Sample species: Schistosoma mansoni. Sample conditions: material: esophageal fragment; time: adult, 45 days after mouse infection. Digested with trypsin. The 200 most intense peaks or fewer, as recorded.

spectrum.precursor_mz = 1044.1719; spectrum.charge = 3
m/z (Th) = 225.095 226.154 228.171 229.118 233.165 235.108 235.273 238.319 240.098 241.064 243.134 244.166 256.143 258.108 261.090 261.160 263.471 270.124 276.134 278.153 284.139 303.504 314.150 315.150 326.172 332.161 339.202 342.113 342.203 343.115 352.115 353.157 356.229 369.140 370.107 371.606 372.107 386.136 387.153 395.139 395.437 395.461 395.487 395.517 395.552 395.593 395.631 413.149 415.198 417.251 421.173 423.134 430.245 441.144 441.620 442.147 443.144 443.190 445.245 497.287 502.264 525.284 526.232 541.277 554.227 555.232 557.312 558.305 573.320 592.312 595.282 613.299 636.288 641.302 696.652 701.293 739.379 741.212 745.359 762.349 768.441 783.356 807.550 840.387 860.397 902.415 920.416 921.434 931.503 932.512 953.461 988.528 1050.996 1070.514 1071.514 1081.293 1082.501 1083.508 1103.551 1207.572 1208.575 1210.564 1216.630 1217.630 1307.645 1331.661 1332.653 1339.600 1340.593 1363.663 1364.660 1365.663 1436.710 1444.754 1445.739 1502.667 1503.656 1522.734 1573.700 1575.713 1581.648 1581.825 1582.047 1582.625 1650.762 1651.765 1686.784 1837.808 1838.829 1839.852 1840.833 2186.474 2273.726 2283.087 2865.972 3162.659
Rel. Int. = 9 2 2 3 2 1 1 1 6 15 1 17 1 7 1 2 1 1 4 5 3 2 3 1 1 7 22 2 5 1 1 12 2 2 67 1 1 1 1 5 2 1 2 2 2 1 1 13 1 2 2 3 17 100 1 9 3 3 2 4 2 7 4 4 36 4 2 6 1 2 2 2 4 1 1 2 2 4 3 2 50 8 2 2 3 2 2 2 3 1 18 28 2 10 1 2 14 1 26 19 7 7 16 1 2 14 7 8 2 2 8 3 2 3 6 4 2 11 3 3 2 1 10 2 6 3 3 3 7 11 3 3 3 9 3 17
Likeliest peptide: SHQPWFGIEQEYALLDIDGYPLQWPK
How sure: 90%
Modified residues: none; Chemical formula: C149H208N34O41; Bond coverage: 21 of 25; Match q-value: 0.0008; Species: Schistosoma mansoni; Observed mass: 3129.494 Da
Fragment matches:
  225.095 b2
  226.154 y2-H2O
  244.166 y2
  339.202 internal PLQ
  342.203 internal LLD
  353.157 b3
  369.140 internal EQE-H2O
  387.153 internal EQE
  421.173 internal QEY
  430.245 y3
  502.264 internal YPLQ
  525.284 internal PLQW
  541.277 y4-NH3
  558.305 y4
  636.288 b5
  768.441 y6
  783.356 b6
  840.387 b7
  931.503 y7
  932.512 y7 iso1
  953.461 b8
  988.528 y8
  1082.501 b9
  1083.508 b9 iso1
  1103.551 y9
  1210.564 b10
  1216.630 y10
  1217.630 y10 iso1
  1331.661 y11
  1339.600 b11
  1340.593 b11 iso1
  1444.754 y12
  1502.667 b12
  1573.700 b13
  1686.784 b14